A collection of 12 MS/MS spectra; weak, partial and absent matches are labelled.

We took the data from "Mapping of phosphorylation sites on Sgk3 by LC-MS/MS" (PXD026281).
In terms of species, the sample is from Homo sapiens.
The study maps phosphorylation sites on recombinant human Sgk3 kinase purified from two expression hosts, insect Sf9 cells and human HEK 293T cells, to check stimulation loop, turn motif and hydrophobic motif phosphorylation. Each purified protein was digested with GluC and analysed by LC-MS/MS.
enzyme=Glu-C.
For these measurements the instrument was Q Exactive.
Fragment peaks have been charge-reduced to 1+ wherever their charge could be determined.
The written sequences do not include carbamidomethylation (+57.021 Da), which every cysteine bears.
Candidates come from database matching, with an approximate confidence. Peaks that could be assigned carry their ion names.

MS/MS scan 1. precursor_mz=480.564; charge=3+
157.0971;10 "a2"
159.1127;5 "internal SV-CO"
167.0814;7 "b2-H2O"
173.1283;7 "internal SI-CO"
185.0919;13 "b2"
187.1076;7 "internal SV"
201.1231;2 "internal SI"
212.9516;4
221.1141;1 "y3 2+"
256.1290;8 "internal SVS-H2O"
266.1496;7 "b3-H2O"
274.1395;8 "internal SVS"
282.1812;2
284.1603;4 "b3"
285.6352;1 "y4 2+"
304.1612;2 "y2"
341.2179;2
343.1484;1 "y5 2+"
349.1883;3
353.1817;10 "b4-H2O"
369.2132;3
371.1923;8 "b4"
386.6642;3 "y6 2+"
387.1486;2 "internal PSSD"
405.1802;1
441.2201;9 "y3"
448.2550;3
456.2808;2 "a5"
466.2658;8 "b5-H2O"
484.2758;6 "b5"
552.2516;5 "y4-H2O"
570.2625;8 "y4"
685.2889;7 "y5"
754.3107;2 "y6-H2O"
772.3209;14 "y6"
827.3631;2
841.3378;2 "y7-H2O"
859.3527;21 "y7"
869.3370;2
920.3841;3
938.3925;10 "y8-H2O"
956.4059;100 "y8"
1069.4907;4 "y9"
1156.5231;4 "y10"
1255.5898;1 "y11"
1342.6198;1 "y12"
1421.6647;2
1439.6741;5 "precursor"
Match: PSVSIPSSDEHRE (99%)
Cleavages seen: 11 of 12
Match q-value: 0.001
Protein: Serine/threonine-protein kinase Sgk3 (SGK3, Q96BR1)
Residues: 14-26
Order taken from the database: R12-E13

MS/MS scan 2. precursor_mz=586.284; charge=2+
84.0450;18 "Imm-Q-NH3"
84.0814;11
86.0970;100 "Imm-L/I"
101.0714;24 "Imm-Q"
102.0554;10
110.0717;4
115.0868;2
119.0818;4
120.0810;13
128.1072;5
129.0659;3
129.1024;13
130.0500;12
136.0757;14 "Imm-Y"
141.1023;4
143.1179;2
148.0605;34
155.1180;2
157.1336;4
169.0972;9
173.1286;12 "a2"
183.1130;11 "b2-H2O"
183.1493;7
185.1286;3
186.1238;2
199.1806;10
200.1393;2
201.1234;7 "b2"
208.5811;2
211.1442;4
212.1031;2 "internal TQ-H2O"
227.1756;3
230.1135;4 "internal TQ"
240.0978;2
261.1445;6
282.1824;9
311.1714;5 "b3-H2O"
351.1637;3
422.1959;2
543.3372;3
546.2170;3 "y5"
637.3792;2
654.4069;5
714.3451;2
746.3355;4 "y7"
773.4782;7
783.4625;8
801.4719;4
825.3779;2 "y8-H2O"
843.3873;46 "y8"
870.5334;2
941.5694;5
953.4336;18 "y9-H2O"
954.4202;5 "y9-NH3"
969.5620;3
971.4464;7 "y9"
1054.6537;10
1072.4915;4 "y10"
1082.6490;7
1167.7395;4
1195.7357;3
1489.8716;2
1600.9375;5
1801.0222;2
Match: VTQPSLGVGYE and a sodium ion in place of a proton (+21.982 Da), position not fixed by the fragments (90%)
Protein: 5-hydroxymethyl-dUMP N-hydrolase (DNPH1, O43598)
Residues: 94-104

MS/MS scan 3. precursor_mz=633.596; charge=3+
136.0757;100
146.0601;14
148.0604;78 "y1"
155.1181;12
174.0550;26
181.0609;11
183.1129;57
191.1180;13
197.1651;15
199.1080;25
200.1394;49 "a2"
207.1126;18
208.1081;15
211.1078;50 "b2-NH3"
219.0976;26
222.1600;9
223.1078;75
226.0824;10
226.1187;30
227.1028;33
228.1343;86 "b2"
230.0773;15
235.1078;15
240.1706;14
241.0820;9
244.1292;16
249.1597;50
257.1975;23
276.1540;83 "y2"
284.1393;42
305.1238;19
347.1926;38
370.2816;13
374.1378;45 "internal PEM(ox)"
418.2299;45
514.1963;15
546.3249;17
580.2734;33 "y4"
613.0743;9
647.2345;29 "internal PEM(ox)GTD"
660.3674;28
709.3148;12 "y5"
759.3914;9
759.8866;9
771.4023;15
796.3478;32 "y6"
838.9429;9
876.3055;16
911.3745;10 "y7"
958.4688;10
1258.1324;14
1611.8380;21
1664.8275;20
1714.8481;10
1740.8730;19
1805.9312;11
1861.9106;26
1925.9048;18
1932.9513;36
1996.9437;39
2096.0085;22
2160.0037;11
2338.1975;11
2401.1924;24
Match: LNPEM(ox)GTDNDSENW(kyn)KE (35%); anything else (65%)

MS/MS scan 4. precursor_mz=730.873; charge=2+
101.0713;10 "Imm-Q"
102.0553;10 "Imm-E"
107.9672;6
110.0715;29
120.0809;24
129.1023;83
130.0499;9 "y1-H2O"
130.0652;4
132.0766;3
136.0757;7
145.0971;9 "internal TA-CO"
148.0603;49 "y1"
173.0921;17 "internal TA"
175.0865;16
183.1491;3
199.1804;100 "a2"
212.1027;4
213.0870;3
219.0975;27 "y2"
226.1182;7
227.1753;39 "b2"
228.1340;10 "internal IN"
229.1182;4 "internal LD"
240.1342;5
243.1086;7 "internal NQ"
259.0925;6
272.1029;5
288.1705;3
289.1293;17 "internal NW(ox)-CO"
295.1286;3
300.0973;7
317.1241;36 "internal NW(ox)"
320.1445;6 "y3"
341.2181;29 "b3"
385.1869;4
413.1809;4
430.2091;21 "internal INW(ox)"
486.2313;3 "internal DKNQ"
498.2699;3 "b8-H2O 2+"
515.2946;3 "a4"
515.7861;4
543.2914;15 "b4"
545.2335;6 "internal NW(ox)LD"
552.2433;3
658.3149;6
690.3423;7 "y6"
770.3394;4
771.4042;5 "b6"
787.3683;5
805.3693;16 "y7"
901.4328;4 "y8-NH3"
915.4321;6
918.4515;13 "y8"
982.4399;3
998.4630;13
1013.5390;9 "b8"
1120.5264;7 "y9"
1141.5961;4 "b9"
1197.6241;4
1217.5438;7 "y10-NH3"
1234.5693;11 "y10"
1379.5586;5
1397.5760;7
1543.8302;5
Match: IINW(ox)LDKNQTAE (90%)
Cleavages seen: 9 of 11
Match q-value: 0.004
Protein: Heat shock cognate 71 kDa protein (HSPA8, P11142)
Residues: 577-588
Order taken from the database: K7-N8

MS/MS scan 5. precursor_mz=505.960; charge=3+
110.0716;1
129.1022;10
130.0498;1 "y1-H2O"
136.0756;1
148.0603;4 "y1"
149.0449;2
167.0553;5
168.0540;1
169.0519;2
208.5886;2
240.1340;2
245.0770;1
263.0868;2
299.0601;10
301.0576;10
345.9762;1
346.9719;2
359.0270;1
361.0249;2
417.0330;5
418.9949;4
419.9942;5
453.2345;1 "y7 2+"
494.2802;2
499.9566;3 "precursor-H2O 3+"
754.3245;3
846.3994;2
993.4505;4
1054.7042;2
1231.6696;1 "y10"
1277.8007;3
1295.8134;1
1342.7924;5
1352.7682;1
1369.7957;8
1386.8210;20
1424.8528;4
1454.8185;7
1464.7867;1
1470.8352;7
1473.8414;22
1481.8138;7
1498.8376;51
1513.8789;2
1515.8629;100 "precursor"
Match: KRAVRRLRTACE (90%)
Cleavages seen: 3 of 11
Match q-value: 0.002
Order taken from the database: K1-R2, A3-R5, R6-C11

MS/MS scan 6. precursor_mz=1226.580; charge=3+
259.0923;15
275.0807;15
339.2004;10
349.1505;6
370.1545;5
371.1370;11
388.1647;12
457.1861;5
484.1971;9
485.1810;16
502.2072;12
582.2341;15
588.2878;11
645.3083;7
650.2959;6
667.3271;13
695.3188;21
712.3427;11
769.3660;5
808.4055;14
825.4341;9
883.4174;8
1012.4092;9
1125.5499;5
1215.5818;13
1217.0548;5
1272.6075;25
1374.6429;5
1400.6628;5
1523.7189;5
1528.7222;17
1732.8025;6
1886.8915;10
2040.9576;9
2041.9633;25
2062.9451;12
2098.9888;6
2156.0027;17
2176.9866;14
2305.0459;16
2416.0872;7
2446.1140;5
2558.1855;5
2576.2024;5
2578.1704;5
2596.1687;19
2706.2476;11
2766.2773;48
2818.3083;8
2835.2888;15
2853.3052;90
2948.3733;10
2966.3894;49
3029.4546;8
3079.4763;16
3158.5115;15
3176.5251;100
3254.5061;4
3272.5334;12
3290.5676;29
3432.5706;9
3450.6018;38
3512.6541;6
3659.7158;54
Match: not identified

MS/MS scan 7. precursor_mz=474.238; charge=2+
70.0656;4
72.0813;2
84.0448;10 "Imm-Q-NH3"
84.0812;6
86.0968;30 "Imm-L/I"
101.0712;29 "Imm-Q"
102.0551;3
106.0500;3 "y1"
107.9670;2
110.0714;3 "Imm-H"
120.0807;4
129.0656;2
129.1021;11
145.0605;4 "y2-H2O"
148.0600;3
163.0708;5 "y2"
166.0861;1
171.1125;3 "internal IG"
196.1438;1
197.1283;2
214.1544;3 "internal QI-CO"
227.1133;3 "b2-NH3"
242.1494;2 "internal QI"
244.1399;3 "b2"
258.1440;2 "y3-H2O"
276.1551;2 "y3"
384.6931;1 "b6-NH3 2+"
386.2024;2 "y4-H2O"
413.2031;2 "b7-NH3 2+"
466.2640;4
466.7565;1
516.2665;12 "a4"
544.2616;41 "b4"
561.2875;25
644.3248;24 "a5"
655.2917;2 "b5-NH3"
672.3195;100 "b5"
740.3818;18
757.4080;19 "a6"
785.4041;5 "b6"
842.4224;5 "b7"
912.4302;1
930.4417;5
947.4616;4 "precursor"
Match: SRYHQIGS (99%)
Cleavages seen: 5 of 7
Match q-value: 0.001
Protein: Heterogeneous nuclear ribonucleoprotein D-like (HNRNPDL, O14979)
Residues: 293-300
Order taken from the database: S1-R2, Y3-H4

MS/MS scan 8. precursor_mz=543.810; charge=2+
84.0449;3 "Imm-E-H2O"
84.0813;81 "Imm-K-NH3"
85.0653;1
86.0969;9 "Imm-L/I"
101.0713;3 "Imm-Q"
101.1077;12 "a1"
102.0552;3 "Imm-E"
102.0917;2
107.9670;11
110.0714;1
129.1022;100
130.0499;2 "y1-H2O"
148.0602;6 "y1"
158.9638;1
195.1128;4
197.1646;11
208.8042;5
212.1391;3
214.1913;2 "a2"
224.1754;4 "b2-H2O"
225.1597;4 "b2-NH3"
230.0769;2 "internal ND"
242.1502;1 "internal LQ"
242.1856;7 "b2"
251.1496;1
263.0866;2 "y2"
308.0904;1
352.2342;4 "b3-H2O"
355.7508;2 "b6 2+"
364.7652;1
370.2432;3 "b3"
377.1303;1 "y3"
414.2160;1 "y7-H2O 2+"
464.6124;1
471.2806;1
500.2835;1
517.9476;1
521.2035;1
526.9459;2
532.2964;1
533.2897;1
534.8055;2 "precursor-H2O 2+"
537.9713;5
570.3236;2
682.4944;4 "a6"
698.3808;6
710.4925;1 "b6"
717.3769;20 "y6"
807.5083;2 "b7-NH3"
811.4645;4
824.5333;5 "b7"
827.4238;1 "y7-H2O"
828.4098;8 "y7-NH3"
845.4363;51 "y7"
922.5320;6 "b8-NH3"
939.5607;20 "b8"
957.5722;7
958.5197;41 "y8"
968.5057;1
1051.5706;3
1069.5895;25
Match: KLQGK(me3)INDE (85%); anything else (15%)
Cleavages seen: 6 of 8
Protein: Heat shock cognate 71 kDa protein (HSPA8, P11142)
Residues: 557-565
Order taken from the database: G4-I6

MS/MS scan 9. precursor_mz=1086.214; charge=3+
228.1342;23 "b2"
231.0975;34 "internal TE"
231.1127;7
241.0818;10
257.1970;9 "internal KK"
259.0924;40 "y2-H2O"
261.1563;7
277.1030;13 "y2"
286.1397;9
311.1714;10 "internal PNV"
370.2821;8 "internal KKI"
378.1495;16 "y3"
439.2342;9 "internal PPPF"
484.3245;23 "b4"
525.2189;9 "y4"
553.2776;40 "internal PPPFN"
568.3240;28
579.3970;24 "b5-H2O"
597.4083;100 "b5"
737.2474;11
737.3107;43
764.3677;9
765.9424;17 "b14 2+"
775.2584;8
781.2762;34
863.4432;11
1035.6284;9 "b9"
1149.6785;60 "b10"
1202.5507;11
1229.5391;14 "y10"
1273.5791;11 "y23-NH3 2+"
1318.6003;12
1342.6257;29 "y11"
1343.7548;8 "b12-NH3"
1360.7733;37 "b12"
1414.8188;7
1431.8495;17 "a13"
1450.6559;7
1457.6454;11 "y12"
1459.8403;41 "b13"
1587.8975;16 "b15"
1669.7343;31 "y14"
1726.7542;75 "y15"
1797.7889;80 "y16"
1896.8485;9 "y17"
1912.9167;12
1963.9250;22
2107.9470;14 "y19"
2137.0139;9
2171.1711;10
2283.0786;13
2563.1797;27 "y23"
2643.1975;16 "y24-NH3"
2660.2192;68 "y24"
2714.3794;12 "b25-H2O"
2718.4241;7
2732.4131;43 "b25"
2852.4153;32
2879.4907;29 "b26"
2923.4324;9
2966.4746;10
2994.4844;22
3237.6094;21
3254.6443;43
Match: VQKKIPPPFNPNVAGPDDIRNFDTAFTEE (99%)
Cleavages seen: 16 of 28
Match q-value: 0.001
Protein: Serine/threonine-protein kinase Sgk3 (SGK3, Q96BR1)
Residues: 428-456
Order taken from the database: V1-Q2, P7-F9, P11-N12, P16-D17, R20-A25

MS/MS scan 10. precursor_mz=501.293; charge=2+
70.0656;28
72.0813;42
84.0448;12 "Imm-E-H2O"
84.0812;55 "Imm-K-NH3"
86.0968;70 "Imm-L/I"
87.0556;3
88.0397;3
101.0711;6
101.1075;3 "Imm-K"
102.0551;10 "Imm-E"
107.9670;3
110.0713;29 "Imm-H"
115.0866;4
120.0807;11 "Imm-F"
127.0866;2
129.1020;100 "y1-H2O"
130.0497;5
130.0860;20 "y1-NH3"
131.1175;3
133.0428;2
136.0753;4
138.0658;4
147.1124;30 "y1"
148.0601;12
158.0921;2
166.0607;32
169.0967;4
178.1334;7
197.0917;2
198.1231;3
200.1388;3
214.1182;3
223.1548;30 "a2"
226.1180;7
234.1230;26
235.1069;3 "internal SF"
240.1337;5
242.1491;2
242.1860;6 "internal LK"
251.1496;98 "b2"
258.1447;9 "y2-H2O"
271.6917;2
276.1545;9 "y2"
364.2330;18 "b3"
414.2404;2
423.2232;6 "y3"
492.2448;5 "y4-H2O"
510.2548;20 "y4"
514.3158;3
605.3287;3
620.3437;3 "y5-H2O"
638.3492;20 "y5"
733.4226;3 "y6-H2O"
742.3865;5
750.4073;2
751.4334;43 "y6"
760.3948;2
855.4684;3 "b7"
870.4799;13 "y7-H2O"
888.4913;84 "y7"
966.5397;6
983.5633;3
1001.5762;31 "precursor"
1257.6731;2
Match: LHLKSFEK (99%)
Cleavages seen: 7 of 7
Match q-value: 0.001
Protein: Peptidyl-prolyl cis-trans isomerase FKBP4 (FKBP4, Q02790)
Residues: 247-254
Order taken from the database: none

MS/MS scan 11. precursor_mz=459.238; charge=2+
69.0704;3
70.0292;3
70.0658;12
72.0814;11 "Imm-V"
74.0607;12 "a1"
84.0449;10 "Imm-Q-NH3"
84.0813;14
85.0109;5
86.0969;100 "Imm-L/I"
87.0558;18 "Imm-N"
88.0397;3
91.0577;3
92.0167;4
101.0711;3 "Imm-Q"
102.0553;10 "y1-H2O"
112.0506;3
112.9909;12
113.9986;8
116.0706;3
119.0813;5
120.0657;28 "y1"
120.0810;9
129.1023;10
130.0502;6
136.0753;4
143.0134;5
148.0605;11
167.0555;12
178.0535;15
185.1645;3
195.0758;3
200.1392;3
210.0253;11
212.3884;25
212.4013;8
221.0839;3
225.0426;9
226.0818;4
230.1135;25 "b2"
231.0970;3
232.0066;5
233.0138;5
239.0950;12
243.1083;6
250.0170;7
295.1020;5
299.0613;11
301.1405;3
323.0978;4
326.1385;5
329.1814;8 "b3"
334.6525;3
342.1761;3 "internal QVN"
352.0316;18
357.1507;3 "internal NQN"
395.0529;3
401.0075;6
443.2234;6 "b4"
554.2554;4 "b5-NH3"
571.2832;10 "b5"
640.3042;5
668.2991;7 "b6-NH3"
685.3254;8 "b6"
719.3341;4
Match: TQVNQNIT (99%)
Cleavages seen: 6 of 7
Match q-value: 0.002
Protein: Glutamyl endopeptidase (sspA, P0C1U8)
Residues: 191-198
Order taken from the database: T1-Q2

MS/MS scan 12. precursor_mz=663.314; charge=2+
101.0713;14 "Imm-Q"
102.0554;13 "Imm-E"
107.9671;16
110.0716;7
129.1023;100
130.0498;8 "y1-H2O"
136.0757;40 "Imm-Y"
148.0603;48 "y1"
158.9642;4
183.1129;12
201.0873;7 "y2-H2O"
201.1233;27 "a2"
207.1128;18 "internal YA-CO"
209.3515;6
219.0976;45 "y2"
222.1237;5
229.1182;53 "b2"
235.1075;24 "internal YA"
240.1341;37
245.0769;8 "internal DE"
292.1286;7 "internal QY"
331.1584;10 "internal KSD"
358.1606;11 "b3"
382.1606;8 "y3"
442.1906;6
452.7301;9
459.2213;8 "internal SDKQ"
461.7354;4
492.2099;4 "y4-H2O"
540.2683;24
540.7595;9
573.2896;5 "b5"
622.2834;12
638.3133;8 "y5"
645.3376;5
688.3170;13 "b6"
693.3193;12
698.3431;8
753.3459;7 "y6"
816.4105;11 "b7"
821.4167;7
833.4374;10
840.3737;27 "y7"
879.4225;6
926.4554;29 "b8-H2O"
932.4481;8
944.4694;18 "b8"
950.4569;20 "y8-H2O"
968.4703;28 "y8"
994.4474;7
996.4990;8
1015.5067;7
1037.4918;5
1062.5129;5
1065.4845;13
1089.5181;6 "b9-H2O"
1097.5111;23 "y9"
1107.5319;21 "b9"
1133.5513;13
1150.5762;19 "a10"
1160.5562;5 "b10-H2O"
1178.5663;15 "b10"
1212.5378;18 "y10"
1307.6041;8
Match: LDEKSDKQYAE (99%)
Cleavages seen: 10 of 10
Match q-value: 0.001
Protein: Leucine-rich repeat flightless-interacting protein 2 (LRRFIP2, Q9Y608)
Residues: 292-302
Order taken from the database: none